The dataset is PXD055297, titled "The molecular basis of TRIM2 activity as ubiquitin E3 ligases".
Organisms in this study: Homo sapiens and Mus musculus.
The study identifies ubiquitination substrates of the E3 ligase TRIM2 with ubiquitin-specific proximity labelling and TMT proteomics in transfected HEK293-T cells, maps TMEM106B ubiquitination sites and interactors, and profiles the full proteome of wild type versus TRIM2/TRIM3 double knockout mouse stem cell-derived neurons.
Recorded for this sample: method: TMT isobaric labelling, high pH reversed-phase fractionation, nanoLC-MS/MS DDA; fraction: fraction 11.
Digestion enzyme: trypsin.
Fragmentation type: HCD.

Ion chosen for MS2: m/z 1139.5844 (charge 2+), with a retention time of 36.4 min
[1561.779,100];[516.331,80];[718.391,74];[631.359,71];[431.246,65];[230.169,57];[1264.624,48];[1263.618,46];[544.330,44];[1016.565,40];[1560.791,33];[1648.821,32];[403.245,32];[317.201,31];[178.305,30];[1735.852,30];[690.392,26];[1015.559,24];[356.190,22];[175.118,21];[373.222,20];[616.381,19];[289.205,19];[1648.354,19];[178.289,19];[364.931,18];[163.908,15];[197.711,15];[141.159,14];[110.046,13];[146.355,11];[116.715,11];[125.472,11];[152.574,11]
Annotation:
516.331 → a3
718.391 → b5
631.359 → b4
431.246 → b2
230.169 → whole tag
1264.624 → y13 13C
1263.618 → y13
544.330 → b3
1560.791 → y16
403.245 → a2
317.201 → b1
1015.559 → b8
356.190 → y3-17
175.118 → y1
373.222 → y3
289.205 → a1
Peptide call: [+229.1629]-SNISSPVTPTAASSSSTTPTR, probability 0.90
Mods: a TMT 6/10/11-plex tag on the N-terminus
Monoisotopic mass: 2277.1651 Da
Mass error: -4.8 ppm
Explained intensity: 61%
Cleavages seen: 8 of 20
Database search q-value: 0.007
Observed mass: 2277.154 Da
Residues whose order the peaks leave open: P6-T8, P9-T18, P19-T20